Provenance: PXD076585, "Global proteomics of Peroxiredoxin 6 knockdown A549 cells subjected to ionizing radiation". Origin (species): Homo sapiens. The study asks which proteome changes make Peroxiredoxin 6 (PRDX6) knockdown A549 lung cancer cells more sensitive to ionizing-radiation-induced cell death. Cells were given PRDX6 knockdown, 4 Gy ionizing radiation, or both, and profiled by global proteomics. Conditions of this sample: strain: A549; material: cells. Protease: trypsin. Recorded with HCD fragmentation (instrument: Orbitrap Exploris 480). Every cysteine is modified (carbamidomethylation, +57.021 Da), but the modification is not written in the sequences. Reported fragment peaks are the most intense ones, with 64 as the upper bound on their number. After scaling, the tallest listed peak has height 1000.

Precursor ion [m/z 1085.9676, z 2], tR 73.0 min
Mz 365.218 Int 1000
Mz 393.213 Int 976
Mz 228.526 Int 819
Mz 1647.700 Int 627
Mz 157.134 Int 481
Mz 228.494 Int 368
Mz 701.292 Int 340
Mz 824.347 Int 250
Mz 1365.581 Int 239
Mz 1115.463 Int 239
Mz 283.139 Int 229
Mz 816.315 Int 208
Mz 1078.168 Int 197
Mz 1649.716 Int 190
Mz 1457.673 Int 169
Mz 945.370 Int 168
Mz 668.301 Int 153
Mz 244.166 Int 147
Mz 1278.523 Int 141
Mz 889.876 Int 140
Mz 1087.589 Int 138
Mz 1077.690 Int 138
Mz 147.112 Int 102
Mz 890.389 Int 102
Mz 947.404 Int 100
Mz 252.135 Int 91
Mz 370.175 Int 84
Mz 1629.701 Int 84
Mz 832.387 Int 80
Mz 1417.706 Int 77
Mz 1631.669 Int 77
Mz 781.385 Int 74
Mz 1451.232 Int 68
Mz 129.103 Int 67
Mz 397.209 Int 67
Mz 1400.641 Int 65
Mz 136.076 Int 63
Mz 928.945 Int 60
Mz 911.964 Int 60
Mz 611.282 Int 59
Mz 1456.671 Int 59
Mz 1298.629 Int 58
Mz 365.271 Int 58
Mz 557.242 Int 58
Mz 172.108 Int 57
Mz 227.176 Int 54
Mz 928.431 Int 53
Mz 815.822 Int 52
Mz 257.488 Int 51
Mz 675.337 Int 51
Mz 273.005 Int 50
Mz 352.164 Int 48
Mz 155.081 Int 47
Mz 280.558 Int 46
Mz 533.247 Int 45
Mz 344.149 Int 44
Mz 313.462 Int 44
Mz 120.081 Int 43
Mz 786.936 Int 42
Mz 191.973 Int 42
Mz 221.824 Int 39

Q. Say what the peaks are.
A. y1 +K 147.11, y3 +SY 397.21, y4 +C 557.24, y6 +GS 701.29, y7 +D 816.32, y8 +E 945.37, y10 +GL 1115.46, y11 +Y 1278.52, y12 +S 1365.58, y15 +PGQ 1647.70, y15(2+) 824.35, y16(2+) +M 889.88, b4 393.21, y1-18 129.10, y15-18 1629.70, y15-17(2+) 815.82, a3 252.14, a4 365.22, int PGQ 283.14, int PGQS 370.18, immonium Y 136.08

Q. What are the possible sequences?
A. [Gln->pyro-Glu]-QPAIMPGQSYGLEDGSCSYK (confidence 99%)

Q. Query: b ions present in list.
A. b4.

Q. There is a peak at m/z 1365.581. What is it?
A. The annotation at m/z 1365.581 is y12, which stands for the last 12 residues (SYGLEDGSCSYK), charge 1+.

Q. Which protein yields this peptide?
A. Heterogeneous nuclear ribonucleoprotein L (HNRNPL, P14866), residues 456 to 475.